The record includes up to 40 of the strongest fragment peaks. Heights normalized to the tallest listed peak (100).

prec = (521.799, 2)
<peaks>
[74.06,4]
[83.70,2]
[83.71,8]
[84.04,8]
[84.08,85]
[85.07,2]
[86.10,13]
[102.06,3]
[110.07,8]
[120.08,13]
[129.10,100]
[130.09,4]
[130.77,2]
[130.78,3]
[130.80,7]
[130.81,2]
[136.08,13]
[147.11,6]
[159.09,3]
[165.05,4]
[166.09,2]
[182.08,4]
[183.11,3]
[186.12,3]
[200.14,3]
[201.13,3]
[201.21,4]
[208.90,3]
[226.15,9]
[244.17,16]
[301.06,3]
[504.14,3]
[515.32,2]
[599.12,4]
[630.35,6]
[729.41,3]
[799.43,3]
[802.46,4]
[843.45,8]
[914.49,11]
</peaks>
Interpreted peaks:
mz,ion
147.11,y1
244.17,y2
515.32,y5
630.35,y6
729.41,y7
843.45,y8
914.49,y9
200.14,b2
799.43,b8
129.10,y1-H2O
130.09,y1-NH3
226.15,y2-H2O
183.11,b2-NH3
84.08,immonium K-NH3
86.10,immonium L/I
Proposed peptide: KANVDISAPK
P(correct): 0.99
Mods: none | Calculated mass: 1041.5819 Da | Backbone bonds with an ion: 7 of 9 | Protein: Neuroblast differentiation-associated protein AHNAK (AHNAK, Q09666) | Precursor neutral mass: 1041.583 Da

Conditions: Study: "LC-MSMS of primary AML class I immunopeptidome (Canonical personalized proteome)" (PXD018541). The sample material stems from Homo sapiens. Recorded for this sample: material: leukemic blasts; clinical group: acute myeloid leukemia; extract: MHC class I peptides. No protease was used to prepare these peptides. The mass spectrometer was Q Exactive HF.